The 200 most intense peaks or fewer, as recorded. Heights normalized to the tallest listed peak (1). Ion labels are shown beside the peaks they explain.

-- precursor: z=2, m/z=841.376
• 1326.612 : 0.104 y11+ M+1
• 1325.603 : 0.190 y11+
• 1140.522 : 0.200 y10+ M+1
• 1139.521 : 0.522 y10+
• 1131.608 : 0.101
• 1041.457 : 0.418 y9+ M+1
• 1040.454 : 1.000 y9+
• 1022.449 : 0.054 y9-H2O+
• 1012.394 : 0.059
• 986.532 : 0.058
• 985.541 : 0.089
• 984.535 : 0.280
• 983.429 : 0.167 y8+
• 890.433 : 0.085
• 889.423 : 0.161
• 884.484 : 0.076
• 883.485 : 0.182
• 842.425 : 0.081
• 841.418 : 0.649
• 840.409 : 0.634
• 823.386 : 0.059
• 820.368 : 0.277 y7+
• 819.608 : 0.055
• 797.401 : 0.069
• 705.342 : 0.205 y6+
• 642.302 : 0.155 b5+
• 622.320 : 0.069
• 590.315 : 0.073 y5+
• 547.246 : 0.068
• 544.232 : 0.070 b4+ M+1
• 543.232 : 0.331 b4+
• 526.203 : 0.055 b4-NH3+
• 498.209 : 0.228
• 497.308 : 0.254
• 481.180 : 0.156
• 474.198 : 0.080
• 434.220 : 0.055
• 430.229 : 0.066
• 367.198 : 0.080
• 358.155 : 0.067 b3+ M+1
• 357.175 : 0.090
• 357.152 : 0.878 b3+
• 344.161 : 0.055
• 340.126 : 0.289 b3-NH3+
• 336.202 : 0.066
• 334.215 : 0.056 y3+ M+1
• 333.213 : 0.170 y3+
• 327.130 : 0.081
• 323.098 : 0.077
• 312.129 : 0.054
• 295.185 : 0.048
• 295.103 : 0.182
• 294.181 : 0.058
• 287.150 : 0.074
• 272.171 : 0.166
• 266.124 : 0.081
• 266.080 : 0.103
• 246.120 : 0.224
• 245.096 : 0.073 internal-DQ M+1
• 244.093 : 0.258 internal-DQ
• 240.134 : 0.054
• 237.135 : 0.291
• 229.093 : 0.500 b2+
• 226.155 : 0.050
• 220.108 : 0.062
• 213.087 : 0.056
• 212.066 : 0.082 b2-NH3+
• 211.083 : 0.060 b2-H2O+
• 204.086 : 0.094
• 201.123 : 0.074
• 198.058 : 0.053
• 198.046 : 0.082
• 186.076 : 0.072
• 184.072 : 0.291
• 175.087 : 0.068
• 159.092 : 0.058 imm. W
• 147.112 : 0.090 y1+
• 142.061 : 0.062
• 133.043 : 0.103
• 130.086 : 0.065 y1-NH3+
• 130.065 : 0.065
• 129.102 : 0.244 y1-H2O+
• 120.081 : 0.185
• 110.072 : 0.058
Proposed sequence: (cam)-GNQWVGYDDQESVK
Est. probability: 65%

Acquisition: The sample was obtained from Homo sapiens. Sample conditions: material: sputum. Protease used: trypsin. For these measurements the instrument was Q Exactive HF.